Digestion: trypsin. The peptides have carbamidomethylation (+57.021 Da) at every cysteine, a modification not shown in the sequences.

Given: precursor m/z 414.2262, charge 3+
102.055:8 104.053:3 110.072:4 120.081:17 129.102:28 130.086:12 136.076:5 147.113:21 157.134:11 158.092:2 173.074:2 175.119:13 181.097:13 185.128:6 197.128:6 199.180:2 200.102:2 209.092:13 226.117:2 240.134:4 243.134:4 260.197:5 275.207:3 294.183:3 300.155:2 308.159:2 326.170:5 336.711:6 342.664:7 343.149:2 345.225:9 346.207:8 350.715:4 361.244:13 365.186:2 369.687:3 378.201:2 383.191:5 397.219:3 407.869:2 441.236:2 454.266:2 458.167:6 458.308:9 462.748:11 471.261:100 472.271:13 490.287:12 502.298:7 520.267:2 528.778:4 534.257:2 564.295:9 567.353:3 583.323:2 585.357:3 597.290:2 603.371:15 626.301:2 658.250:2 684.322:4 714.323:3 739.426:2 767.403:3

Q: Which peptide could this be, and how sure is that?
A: LADPGDREVLR (near certain, 99%)

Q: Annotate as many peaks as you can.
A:
175.119  y1
336.711  y5²⁺
471.261  y8²⁺
528.778  y9²⁺
564.295  y10²⁺
185.128  b2
300.155  b3
158.092  y1-NH3
462.748  y8-NH3²⁺
520.267  y9-NH3²⁺
157.134  a2
102.055  imm E

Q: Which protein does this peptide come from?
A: Phospholipid scramblase 3 (Plscr3, Q9JIZ9), residues 142 to 152.